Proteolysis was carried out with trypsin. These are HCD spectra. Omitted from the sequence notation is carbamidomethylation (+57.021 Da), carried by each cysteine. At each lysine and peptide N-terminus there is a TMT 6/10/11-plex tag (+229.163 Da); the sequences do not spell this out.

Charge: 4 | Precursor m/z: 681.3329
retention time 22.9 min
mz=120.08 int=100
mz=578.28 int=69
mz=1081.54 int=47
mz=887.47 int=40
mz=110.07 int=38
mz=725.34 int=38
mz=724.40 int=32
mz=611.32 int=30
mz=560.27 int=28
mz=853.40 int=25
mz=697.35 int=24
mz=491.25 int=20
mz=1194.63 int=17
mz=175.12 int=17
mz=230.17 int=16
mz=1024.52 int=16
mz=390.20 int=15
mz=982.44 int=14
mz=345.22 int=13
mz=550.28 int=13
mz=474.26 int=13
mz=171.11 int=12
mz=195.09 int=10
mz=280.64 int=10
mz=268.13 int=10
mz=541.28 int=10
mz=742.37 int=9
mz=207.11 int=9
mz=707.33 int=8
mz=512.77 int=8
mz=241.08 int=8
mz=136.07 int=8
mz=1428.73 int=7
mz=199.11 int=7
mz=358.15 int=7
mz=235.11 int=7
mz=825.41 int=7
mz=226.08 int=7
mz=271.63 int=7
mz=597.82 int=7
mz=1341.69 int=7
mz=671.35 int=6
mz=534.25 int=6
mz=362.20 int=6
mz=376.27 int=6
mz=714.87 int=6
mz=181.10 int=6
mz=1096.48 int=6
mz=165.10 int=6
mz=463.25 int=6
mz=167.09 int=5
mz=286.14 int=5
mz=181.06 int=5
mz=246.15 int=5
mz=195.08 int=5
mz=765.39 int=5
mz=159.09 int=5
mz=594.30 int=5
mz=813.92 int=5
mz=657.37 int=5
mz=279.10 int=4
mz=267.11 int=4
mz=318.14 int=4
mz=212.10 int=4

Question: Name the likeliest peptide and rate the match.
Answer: CTSFQENPTSFLGHYLHEVAR (0.99)

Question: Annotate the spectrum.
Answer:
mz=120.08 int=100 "immonium F"
mz=578.28 int=69 "b3"
mz=1081.54 int=47 "y9"
mz=887.47 int=40 "y7"
mz=110.07 int=38 "immonium H"
mz=725.34 int=38 "b4"
mz=724.40 int=32 "y6"
mz=611.32 int=30 "y5"
mz=560.27 int=28 "b3-H2O"
mz=853.40 int=25 "b5"
mz=697.35 int=24 "a4"
mz=491.25 int=20 "b2"
mz=1194.63 int=17 "y10"
mz=175.12 int=17 "y1"
mz=230.17 int=16 "tag ion"
mz=1024.52 int=16 "y8"
mz=390.20 int=15 "b1"
mz=982.44 int=14 "b6"
mz=345.22 int=13 "y3"
mz=550.28 int=13 "a3"
mz=474.26 int=13 "y4"
mz=171.11 int=12 "int LG"
mz=195.09 int=10 "int GH"
mz=280.64 int=10 "?"
mz=268.13 int=10 "int PTS-H2O"
mz=541.28 int=10 "y9²⁺"
mz=742.37 int=9 "?"
mz=207.11 int=9 "int SF-CO"
mz=707.33 int=8 "b4-H2O"
mz=512.77 int=8 "y8²⁺"
mz=241.08 int=8 "?"
mz=136.07 int=8 "immonium Y"
mz=1428.73 int=7 "y12"
mz=199.11 int=7 "int PT"
mz=358.15 int=7 "int GHY"
mz=235.11 int=7 "int SF"
mz=825.41 int=7 "a5"
mz=226.08 int=7 "?"
mz=271.63 int=7 "?"
mz=597.82 int=7 "y10²⁺"
mz=1341.69 int=7 "y11"
mz=671.35 int=6 "y11²⁺"
mz=534.25 int=6 "?"
mz=362.20 int=6 "a1"
mz=376.27 int=6 "?"
mz=714.87 int=6 "y12²⁺"
mz=181.10 int=6 "int PT-H2O"
mz=1096.48 int=6 "b7"
mz=165.10 int=6 "?"
mz=463.25 int=6 "a2"
mz=167.09 int=5 "int GH-CO"
mz=286.14 int=5 "int PTS"
mz=181.06 int=5 "?"
mz=246.15 int=5 "y2"
mz=195.08 int=5 "?"
mz=765.39 int=5 "y13²⁺"
mz=159.09 int=5 "?"
mz=594.30 int=5 "y5-NH3"
mz=813.92 int=5 "y14²⁺"
mz=657.37 int=5 "?"
mz=279.10 int=4 "?"
mz=267.11 int=4 "int HE"
mz=318.14 int=4 "?"
mz=212.10 int=4 "int NP"

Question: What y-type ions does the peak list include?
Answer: y1, y2, y3, y4, y5, y6, y7, y8, y9, y10, y11, y12, y13 and y14.

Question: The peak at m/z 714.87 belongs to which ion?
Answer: The signal at m/z 714.87 corresponds to y12²⁺, namely the last 12 residues (SFLGHYLHEVAR), charge 2+.